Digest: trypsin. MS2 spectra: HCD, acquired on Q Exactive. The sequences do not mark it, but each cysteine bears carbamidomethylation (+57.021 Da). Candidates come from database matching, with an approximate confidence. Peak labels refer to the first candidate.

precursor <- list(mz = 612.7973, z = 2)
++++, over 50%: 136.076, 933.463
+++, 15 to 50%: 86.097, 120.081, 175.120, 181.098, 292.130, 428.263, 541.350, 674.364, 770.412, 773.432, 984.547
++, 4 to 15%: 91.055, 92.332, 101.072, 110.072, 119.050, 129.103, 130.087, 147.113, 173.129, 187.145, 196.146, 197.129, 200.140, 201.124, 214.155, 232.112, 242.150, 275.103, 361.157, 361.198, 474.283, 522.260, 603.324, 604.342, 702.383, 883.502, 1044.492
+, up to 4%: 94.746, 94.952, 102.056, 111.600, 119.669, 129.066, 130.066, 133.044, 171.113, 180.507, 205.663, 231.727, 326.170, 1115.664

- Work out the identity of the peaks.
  {"86.097": "imm. L/I", "101.072": "imm. Q", "102.056": "imm. E", "133.044": "imm. C(cam)", "136.076": "imm. Y", "171.113": "internal-VA", "175.120": "y1", "275.103": "b2-NH3", "292.130": "b2", "361.198": "y2", "474.283": "y3", "522.260": "y8-H2O++", "603.324": "y4", "674.364": "y5", "773.432": "y6", "933.463": "y7", "1044.492": "y8-NH3"}

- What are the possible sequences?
  YQCVAELWR (prob. 99%)

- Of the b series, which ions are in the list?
  b2.